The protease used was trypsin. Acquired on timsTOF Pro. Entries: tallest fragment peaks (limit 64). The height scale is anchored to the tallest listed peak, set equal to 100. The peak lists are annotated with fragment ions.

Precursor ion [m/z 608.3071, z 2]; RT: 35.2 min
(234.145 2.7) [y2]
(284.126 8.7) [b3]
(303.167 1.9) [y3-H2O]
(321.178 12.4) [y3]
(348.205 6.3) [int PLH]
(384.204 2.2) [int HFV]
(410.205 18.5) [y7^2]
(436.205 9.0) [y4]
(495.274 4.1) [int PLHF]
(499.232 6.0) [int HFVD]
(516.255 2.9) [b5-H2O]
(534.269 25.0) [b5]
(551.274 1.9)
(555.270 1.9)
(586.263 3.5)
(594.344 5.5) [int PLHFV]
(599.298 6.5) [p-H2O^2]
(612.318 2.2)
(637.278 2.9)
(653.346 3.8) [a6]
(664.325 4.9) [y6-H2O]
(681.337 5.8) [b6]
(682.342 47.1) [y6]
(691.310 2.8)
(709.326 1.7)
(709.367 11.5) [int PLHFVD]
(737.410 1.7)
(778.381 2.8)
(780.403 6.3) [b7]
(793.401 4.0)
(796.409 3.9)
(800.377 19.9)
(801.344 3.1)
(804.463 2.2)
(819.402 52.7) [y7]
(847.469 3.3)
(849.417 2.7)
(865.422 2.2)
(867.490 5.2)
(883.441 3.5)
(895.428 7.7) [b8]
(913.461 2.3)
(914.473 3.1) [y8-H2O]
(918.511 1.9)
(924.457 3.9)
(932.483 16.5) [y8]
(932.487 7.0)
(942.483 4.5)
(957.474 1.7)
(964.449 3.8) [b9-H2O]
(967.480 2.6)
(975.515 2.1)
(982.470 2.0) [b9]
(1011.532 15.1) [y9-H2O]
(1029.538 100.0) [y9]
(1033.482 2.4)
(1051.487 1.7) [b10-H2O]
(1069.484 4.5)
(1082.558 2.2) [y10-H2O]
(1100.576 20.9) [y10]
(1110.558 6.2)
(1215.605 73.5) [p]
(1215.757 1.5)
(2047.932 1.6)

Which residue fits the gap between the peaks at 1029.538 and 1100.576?
The distance between the peaks is 71.038, which fits the residue mass of alanine (A), 71.037.

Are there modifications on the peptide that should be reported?
None.

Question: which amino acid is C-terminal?
That is lysine (K).

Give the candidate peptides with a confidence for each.
DAPLHFVDSSK - very strong

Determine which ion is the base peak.
The peak at m/z 1029.538 belongs to y9, i.e. the last 9 residues (PLHFVDSSK), charge 1+.

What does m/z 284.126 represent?
mz=284.126; ion=b3; description=the first 3 residues (DAP), charge 1+

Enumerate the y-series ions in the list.
y2, y3, y4, y6, y7, y8, y9 and y10.

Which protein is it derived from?
Ankyrin (EDS130_LOCUS17704, A0A814KWN2, Adineta ricciae), residues 1625 to 1635 (not unique: other genes encoding it, 3).